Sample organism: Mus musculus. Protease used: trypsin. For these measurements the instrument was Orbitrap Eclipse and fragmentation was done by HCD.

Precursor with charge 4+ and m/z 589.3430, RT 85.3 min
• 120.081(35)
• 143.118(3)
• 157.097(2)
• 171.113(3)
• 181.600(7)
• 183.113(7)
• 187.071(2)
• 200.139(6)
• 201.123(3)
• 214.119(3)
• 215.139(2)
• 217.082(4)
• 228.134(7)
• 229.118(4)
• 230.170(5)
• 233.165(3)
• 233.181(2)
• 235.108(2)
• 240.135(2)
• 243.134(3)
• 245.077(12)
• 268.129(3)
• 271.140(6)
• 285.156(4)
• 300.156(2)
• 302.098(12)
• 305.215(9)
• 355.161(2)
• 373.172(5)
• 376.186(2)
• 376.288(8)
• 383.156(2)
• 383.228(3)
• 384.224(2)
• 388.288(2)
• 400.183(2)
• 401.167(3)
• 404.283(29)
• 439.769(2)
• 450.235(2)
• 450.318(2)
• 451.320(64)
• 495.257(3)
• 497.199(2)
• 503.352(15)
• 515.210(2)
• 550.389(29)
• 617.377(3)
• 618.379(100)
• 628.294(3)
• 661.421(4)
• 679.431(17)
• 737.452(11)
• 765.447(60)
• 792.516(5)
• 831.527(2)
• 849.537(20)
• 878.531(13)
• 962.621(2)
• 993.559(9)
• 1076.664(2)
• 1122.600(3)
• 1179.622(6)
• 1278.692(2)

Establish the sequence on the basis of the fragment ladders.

The precursor ion (m/z 589.3430, charge 4+) has a neutral mass of 2353.343 Da.

Stepping through the y ions from the C-terminus, beginning from water plus a proton (19.018):
y1 451.320: +432.302 = K(+304.21)
y2 550.389: +99.069 = V
y3 679.431: +129.042 = E
y4 792.516: +113.085 = L/I
y5 849.537: +57.021 = G
y6 962.621: +113.084 = L/I
y7 1076.664: +114.043 = N
Spacing between the final y ion and MH+: 1277.69 = a gap, left open

Reading from the N-terminal end, the b series starts at a proton (1.007):
b1 404.283: +403.276 = V with the terminal +304.21
b2 503.352: +99.069 = V
b3 618.379: +115.027 = D
b4 765.447: +147.068 = F
b5 878.531: +113.084 = L/I
b6 993.559: +115.028 = D
b7 1122.600: +129.041 = E
b8 1179.622: +57.022 = G
b9 1278.692: +99.070 = V

Match = (+304.21)-VVDFIDEGVNIGLEVK(+304.21), mass (calc.) = 2353.339 Da. Telling L from I takes more than these masses.

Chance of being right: 0.99
Ions assigned: 120.081 (imm F), 143.118 (internal IG-CO), 157.097 (internal GV), 171.113 (internal IG), 187.071 (internal EG), 200.139 (internal NI-CO), 201.123 (internal ID-CO), 214.119 (internal VN), 215.139 (internal LE-CO), 217.082 (internal DE-CO), 228.134 (internal NI), 229.118 (internal ID), 243.134 (internal LE), 245.077 (internal DE), 271.140 (internal GVN), 285.156 (internal NIG), 300.156 (internal GLE), 302.098 (internal DEG), 305.215 (cleaved tag), 376.186 (internal DFI), 376.288 (a(1)), 384.224 (internal GVNI), 400.183 (internal EGVN), 401.167 (internal DEGV), 404.283 (b(1)), 451.320 (y(1)), 503.352 (b(2)), 550.389 (y(2)), 618.379 (b(3)), 661.421 (y(3)-H2O), 679.431 (y(3)), 737.452 (a(4)), 765.447 (b(4)), 792.516 (y(4)), 831.527 (y(5)-H2O), 849.537 (y(5)), 878.531 (b(5)), 962.621 (y(6)), 993.559 (b(6)), 1076.664 (y(7)), 1122.600 (b(7)), 1179.622 (b(8)), 1278.692 (b(9))